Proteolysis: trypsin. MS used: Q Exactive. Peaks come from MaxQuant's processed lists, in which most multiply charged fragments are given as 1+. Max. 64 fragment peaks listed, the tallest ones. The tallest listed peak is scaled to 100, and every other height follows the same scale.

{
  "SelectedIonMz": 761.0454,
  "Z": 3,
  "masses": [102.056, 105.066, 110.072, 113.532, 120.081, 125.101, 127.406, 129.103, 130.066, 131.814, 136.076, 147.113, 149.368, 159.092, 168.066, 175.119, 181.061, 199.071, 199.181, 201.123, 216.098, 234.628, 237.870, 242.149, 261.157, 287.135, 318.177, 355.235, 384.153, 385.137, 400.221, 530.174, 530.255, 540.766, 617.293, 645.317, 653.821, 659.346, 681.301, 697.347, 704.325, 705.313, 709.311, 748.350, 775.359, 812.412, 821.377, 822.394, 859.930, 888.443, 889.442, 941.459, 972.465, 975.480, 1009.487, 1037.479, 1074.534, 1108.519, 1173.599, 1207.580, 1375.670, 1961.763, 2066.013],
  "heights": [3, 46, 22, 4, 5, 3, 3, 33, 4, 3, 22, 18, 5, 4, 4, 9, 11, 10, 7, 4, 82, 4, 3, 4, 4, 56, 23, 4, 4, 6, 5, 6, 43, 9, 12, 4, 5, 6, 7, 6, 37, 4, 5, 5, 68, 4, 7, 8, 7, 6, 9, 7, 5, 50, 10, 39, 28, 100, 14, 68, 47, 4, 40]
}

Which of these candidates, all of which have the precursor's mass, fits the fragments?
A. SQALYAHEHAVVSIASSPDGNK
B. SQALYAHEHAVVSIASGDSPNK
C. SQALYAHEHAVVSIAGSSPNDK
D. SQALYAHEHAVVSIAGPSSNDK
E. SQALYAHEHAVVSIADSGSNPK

Answer: A

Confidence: high, 99%
What each peak is: 1108.519 -> b10, 216.098 -> b2, 775.359 -> y8, 1207.580 -> b11, 287.135 -> b3, 975.480 -> y10, 1375.670 -> b13-H2O, 530.255 -> y5, 2066.013 -> y20, 1037.479 -> b9, 704.325 -> y7, 129.103 -> y1-H2O, 1074.534 -> y11, 318.177 -> y3, 110.072 -> Imm-H, 136.076 -> Imm-Y, 147.113 -> y1, 1173.599 -> y12, 617.293 -> y6, 1009.487 -> a9, 199.071 -> b2-NH3, 859.930 -> y17++, 941.459 -> y18++, 697.347 -> b13++, 888.443 -> y9, 400.221 -> b4, 653.821 -> b12++, 261.157 -> y2, 645.317 -> b12-NH3++, 201.123 -> SI internal, 384.153 -> PDGN internal, 102.056 -> Imm-E